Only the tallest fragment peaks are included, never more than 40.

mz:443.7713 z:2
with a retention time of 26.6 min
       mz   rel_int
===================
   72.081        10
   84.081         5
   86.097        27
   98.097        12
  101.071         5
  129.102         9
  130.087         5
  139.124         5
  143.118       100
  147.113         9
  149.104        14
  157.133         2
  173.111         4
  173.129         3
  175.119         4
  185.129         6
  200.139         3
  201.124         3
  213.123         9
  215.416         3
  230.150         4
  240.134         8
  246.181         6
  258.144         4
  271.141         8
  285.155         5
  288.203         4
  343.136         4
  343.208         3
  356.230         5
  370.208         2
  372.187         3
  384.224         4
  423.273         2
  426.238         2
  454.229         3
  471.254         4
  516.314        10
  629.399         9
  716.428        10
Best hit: (cam)-ISIGNVVK - probable, 90%
Mods: carbamidomethylation on the N-terminus
Molecular formula: C39H71N11O12
Error: -0.4 ppm
Cleavages seen: 6 of 7
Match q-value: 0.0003
Neutral mass: 885.528 Da
Peak identities:
72.081 Imm-V
84.081 Imm-K-NH3
86.097 Imm-L/I
129.102 y(1)-H2O
130.087 y(1)-NH3
143.118 a(1)
147.113 y(1)
173.129 internal SI-CO
201.124 internal SI
230.150 y(4)²⁺
240.134 b(2)-H2O
246.181 y(2)
258.144 b(2)
271.141 internal GNV
285.155 internal IGN
370.208 internal GNVV
372.187 internal SIGN
384.224 internal IGNV
516.314 y(5)
629.399 y(6)
716.428 y(7)

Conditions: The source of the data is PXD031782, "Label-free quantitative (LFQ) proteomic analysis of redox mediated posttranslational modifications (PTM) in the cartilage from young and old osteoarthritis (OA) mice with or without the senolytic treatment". The sample material stems from Mus musculus. Experimental condition: strain: C57BL/6; material: knee joint cartilage; health: osteoarthritis (anterior cruciate ligament transection). Protein cleavage by trypsin. Mass spectrometer: Q Exactive HF.